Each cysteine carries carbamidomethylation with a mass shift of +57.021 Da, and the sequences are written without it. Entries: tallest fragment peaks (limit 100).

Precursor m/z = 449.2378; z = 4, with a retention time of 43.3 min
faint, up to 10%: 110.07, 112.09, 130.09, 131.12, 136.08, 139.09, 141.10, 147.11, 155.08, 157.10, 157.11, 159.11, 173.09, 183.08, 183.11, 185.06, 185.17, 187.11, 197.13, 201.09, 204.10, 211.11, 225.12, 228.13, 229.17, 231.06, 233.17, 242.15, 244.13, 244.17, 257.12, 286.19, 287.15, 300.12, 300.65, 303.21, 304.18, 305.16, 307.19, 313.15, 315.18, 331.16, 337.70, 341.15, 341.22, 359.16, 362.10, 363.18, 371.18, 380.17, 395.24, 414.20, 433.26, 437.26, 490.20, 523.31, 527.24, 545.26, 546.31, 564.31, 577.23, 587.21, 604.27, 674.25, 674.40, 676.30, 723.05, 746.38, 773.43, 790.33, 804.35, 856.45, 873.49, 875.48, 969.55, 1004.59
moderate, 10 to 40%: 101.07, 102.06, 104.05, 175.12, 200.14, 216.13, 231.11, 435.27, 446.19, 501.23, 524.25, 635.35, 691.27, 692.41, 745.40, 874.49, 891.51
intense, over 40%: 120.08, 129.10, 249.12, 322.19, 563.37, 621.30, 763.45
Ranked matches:
- VSKDDMNLQAELFRK (confidence 99%)
PTMs: none
Elemental formula: C77H128N22O25S
Monoisotopic mass: 1792.9142 Da
Mass error: +4.4 ppm
Share of listed intensity explained: 42%
Backbone bonds with an ion: 10 of 14
Protein: Lipoprotein (FUT82_03745, A0A0B7H1G7)
Residues whose order the peaks leave open: V1-S2, K3-D5, L12-F13
Identified fragments: y1 147.11 | y2 303.21 | y4 563.37 | y5 692.41 | y6 763.45 | y7 891.51 | y8 1004.59 | b2 187.11 | b5 545.26 | b6 676.30 | b7 790.33 | y1-H2O 129.10 | y1-NH3 130.09 | y2-NH3 286.19 | y3-NH3 433.26 | y5-H2O 674.40 | y5-H2O^2 337.70 | y7-NH3 874.49 | b5-H2O 527.24 | a2 159.11 | internal-SKD-H2O 313.15 | internal-SKD 331.16 | internal-KDD 359.16 | internal-DDM 362.10 | internal-SKDD 446.19 | internal-KDDM 490.20 | immonium Q 101.07 | immonium E 102.06 | immonium M 104.05 | immonium R-NH3 112.09 | immonium F 120.08

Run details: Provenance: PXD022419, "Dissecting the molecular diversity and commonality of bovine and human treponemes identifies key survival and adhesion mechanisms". Protein digestion was performed with trypsin. Spectra were acquired on Q Exactive.